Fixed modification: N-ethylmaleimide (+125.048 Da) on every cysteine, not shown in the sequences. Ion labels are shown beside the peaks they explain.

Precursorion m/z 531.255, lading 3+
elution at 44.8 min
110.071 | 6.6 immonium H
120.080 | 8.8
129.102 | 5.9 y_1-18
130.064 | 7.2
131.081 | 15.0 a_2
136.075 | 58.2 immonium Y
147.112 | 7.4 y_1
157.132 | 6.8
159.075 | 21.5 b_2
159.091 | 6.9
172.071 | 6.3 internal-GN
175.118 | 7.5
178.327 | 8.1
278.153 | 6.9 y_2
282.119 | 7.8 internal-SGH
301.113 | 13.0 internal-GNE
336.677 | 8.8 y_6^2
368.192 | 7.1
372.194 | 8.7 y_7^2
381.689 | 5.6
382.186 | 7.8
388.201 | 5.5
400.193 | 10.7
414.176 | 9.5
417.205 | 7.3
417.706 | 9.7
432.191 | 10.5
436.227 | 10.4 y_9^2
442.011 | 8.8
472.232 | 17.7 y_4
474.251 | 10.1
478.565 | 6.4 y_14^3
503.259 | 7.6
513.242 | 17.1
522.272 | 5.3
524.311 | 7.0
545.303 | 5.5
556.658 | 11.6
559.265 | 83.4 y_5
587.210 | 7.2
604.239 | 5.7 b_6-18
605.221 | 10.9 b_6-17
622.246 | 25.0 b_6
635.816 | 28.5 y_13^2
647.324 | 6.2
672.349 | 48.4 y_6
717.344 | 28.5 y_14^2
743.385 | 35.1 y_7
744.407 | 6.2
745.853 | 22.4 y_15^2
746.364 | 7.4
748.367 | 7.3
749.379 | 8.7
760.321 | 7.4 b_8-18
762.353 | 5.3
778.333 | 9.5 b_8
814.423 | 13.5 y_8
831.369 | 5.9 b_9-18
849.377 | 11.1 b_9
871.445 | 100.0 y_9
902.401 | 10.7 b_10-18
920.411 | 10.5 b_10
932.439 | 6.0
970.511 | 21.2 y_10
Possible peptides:
- TGYGNEVGAAISGHMK 0.99
Modifications: none | Monoisotopic mass: 1590.7460 Da | Matched intensity: 73% | Measured neutral mass: 1590.743 Da | Cleavage: one end was not made by the enzyme

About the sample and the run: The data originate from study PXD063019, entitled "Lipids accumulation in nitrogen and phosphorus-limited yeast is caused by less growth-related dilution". Species in the dataset: Yarrowia lipolytica and Rhodotorula toruloides. Sample details: strain: IFO0880; material: cells; method: label-free data-dependent acquisition, Orbitrap Fusion Lumos. Proteins were digested with trypsin. Fragmentation technique: HCD.